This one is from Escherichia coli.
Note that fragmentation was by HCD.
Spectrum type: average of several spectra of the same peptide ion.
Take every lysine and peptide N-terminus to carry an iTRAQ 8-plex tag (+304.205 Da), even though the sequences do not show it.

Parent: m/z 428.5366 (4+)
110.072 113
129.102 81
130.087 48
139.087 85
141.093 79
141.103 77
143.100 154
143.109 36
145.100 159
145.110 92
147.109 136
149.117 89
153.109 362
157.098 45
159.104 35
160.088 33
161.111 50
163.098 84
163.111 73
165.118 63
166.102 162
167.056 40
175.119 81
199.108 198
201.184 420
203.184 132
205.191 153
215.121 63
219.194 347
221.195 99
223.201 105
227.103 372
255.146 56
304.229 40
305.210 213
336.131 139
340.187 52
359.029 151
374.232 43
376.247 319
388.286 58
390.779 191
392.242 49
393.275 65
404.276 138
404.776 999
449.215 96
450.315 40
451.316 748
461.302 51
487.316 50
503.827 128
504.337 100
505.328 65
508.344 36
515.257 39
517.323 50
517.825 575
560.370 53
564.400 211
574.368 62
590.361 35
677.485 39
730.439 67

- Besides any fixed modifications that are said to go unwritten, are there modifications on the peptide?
  None.

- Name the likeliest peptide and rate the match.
  AKPEIIK
Certainty: 99%

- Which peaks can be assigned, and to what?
  451.316 (y1), 564.400 (y2), 677.485 (y3), 376.247 (b1), 404.776 (b2^2), 517.825 (b4^2), 574.368 (b5^2), 340.187 (internal-PEI), 305.210 (intact tag)

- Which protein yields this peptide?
  Signal recognition particle protein (ffh, P0AGD7), residues 389 to 395.

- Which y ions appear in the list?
  y1, y2 and y3.

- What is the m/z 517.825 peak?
  The ion b4^2 gives the peak at m/z 517.825; it corresponds to the first 4 residues (AKPE), charge 2+.